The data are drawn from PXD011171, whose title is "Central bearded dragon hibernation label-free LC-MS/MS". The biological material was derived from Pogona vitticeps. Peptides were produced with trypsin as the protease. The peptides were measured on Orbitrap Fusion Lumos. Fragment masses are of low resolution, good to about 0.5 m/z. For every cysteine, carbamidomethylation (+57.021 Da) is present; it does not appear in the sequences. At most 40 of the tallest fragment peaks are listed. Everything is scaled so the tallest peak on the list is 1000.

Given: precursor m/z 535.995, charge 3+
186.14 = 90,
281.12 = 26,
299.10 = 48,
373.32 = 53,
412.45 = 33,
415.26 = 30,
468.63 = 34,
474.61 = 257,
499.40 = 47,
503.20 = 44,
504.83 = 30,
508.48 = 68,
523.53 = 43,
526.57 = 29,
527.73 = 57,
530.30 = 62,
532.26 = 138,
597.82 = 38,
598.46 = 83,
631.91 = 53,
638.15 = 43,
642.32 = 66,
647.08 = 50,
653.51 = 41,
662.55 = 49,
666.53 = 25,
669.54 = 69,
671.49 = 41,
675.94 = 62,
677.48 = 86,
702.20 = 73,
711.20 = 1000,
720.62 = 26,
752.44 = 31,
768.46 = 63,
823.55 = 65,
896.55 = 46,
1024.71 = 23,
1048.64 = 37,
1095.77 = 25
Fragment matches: 373.32 (y3), 598.46 (y5), 669.54 (y6), 768.46 (y7), 896.55 (y8), 1024.71 (y9), 1095.77 (y10), 662.55 (y12^2+), 711.20 (y13^2+), 474.61 (y13^3+), 186.14 (b2), 412.45 (b4), 504.83 (b10^2+)
Possible sequences:
1. GKPEVAKKVAPKPEK 99%
Formula: C73H128N20O20 | Backbone bonds with an ion: 10 of 14 | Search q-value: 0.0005 | Observed mass: 1604.963 Da | Stretches of unproven order: G1-K2, P11-K12, P13-K15